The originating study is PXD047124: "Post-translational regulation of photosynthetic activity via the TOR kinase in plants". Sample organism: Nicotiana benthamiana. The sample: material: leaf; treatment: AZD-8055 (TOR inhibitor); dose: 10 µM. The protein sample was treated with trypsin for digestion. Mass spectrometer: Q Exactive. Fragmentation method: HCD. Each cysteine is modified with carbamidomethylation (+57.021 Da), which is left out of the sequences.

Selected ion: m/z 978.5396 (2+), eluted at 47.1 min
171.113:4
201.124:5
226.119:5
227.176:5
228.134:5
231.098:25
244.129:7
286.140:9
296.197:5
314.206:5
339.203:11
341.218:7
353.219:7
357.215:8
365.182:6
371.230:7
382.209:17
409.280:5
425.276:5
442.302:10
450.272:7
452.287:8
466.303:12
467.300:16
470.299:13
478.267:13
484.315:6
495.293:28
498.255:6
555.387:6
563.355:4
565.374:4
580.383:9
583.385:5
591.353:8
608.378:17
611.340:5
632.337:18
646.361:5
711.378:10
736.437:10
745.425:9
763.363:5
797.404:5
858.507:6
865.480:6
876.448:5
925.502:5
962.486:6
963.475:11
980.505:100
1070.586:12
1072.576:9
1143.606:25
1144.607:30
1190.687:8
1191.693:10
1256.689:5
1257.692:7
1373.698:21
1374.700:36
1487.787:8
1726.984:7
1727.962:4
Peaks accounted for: 231.10: y2 +PD, 763.36: y7, 876.45: y8 +I, 1373.70: y13, 244.13: b3 +GVS, 357.22: b4 +L, 470.30: b5 +L, 583.39: b6 +L, 226.12: b3-H2O, 339.20: b4-H2O, 452.29: b5-H2O, 565.37: b6-H2O, 442.30: a5, 555.39: a6
Hits:
1) GVSLLLPSDVVIADKFAPD - highly likely, 90%
Mods: none
Chemical formula: C90H146N20O28
Monoisotopic mass: 1955.0615 Da
Mass error: +1.6 ppm
Measured neutral mass: 1955.065 Da
Specificity: one end was not made by the enzyme